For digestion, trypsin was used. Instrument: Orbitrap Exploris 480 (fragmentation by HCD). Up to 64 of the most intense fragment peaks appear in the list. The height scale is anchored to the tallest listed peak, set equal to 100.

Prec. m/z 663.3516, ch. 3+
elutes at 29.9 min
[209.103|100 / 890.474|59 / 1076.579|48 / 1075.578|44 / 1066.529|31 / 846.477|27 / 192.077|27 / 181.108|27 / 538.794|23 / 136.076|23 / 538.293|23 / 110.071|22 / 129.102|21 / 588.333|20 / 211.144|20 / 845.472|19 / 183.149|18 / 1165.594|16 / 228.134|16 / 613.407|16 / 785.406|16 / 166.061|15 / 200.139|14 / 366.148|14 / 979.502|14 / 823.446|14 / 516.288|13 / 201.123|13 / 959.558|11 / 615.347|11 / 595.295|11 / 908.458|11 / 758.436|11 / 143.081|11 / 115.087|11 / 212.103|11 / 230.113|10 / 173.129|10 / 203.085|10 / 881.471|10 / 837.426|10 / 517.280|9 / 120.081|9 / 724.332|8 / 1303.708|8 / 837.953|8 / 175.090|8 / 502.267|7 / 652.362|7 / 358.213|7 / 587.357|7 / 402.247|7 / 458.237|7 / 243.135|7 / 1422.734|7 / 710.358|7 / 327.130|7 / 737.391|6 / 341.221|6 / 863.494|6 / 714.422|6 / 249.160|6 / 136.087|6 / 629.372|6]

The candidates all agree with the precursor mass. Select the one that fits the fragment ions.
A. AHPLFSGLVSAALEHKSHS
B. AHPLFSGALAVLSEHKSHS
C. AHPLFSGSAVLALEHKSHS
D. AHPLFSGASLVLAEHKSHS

Best fit: A

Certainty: 99%
Peaks accounted for:
110.071 → imm(H)
120.081 → imm(F)
181.108 → a2
209.103 → b2
212.103 → int. SAA-H2O
230.113 → int. SAA
358.213 → int. PLF
458.237 → y4
502.267 → int. PLFSG
595.295 → y5
615.347 → int. PLFSGL
710.358 → b7
724.332 → y6
785.406 → y15^2+
823.446 → b8
837.426 → y7
881.471 → y17-H2O^2+
890.474 → y17^2+
908.458 → y8
979.502 → y9
1066.529 → y10
1165.594 → y11
1422.734 → y14
Probably co-isolated: MAYLSGLPAVSSK, charge 2, m/z 662.35; its peaks: b2 203.085, b3 366.148, y6 588.333, y8 758.436, y9 845.472